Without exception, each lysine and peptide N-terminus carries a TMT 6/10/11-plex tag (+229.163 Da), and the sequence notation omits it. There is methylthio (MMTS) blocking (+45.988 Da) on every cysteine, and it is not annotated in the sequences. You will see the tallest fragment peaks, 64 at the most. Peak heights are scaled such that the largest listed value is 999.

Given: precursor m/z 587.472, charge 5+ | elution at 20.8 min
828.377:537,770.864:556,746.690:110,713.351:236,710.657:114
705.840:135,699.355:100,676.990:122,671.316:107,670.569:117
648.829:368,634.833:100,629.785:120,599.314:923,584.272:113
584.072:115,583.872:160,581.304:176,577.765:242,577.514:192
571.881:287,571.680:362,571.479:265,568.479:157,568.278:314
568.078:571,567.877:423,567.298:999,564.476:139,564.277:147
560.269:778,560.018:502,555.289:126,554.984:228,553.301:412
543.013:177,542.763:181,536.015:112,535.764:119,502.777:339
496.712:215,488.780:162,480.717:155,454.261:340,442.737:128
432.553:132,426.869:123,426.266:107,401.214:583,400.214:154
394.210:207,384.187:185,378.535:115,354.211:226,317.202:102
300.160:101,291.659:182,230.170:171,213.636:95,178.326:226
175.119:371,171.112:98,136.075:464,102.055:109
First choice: SHPRPAEEYEDDAERRS(ph)PTPER [probable]
Mods: phosphorylation on S17 | Chemical formula: C116[13C]4H187N37[15N]O46P | Monoisotopic mass: 2932.3304 Da | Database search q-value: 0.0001 | Taxon: Mus musculus | Order not shown by the fragments: P3-R4, P5-E7, A13-R15, R16-S17, P18-T19, P20-E21
Fragment matches: imm. E (102.055) | imm. Y (136.075) | y1 (175.119) | tag ion (230.170) | y5++ (300.160) | b1 (317.202) | b4++ (354.211) | b8+++ (378.535) | y3-NH3 (384.187) | y3 (401.214) | a2 (426.266) | y10+++ (426.869) | b2 (454.261) | b7++ (502.777) | y9-H3PO4++ (555.289) | b8++ (567.298) | prec-H3PO4^5 (567.877) | prec-H3PO4^5 13C (568.078) | prec-H3PO4^5 13C2 (568.278) | prec-H3PO4^5 13C3 (568.479) | y5-H2O (581.304) | prec-H2O^5 (583.872) | prec-NH3^5 (584.072) | prec-NH3^5 13C (584.272) | y5 (599.314) | b9++ (648.829) | b15+++ (671.316) | y12-H3PO4++ (705.840) | b10++ (713.351) | b11++ (770.864) | b12++ (828.377)

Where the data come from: This one is from Mus musculus. Recorded for this sample: strain: C57BL/6J; material: quadriceps muscle; extract: TiO2 phosphopeptide enrichment (acetyl-lysine flow-through); sex: male; mixed groups: young, aged, aged + Corylin, pooled reference. The protease here was trypsin. Instrument = Orbitrap Fusion Lumos.